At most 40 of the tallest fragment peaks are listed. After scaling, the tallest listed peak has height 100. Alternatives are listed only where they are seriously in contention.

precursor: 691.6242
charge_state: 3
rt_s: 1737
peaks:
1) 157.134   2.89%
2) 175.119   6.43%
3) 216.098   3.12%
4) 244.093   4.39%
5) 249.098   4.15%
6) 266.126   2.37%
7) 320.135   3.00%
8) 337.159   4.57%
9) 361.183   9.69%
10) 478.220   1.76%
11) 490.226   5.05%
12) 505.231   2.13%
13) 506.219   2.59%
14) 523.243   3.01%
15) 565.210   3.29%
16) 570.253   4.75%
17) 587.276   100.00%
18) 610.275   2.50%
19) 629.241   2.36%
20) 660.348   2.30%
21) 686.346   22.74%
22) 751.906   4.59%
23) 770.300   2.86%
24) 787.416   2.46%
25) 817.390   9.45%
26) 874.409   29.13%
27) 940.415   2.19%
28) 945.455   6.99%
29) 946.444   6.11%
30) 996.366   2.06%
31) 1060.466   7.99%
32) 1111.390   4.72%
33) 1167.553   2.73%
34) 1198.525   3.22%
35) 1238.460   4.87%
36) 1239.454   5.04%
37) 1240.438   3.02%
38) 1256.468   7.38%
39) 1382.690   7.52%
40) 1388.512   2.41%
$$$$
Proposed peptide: QHAWSC[+57.0215]NEDAGMVPEGER (0.99)
Mods: carbamidomethylation on C6; Molecular formula: C84H125N27O31S2; Calculated mass: 2071.8476 Da; Mass error: +1.5 ppm; Share of listed intensity explained: 85%
Peaks accounted for: y1 175.119 | internal NE-CO 216.098 | internal NE 244.093 | b2-NH3 249.098 | b2 266.126 | b3-NH3 320.135 | b3 337.159 | y3 361.183 | y4 490.226 | b4-H2O 505.231 | b4-NH3 506.219 | b4 523.243 | y5-NH3 570.253 | y5 587.276 | b5 610.275 | y6 686.346 | b6 770.300 | y7 817.390 | y8 874.409 | y9 945.455 | b8-NH3 996.366 | y10 1060.466 | b9-NH3 1111.390 | b11-H2O 1238.460 | b11-NH3 1239.454 | b11 1256.468

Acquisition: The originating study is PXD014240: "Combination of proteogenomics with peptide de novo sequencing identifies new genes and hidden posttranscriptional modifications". The biological source of the sample is Sordaria macrospora. Recorded for this sample: strain: R19027 (wild type); genotype: wild type; genome: PRJNA391581; material: mycelium; time: 7 days; medium: BMM liquid medium; method: trypsin digestion, pH 8. The proteins had been digested by trypsin.